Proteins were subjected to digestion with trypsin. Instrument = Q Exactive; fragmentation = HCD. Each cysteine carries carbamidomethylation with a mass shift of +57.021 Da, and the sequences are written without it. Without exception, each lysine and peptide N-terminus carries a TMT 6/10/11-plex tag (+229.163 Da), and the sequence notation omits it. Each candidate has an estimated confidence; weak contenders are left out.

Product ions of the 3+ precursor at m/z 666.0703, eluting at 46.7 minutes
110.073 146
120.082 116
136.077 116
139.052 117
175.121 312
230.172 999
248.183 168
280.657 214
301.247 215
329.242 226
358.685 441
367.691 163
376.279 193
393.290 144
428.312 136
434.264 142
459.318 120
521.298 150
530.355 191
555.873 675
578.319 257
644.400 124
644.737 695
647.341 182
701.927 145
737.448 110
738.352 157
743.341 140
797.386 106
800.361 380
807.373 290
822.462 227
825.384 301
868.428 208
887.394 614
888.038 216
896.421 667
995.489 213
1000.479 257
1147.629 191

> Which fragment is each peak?
imm(Y) at 136.077 | whole tag at 230.172 | a1+ at 301.247 | b1+ at 329.242 | y1+ at 376.279 | b3++ at 393.290 | b2+ at 428.312 | y2-CH4SO+ at 459.318 | y3-CH4SO+ at 530.355 | b6++ at 555.873 | p-CH4SO+++ at 644.737 | b8++ at 701.927 | b9++ at 737.448 | y5-CH4SO+ at 822.462 | y8-CH4SO+ at 1147.629

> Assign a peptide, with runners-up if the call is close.
VVKPLDYEAM[Oxidation]K [confident]
Probable second peptide in the scan: GFSGCSAVLSGGSSSSYR (3+), giving y1+ at 175.121 | b2+ at 434.264 | b3+ at 521.298 | b4+ at 578.319 | b5+ at 738.352 | y7+ at 743.341 | y8+ at 800.361 | b6+ at 825.384 | y9+ at 887.394 | b7+ at 896.421 | b8+ at 995.489 | y10+ at 1000.479